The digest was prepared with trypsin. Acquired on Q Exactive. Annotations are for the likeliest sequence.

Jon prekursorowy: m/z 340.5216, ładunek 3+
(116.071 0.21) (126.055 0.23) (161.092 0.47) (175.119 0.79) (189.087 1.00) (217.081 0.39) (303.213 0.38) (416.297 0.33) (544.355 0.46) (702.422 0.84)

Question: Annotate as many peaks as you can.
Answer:
* 175.119 = y1
* 303.213 = y2
* 416.297 = y3
* 544.355 = y4
* 702.422 = y6
* 189.087 = b2
* 161.092 = a2
* 217.081 = internal-SE

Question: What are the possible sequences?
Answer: TSESAQLKR
ID confidence: 0.99

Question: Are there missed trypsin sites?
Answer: 1 found, after K8.

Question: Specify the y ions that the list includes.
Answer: y1, y2, y3, y4 and y6.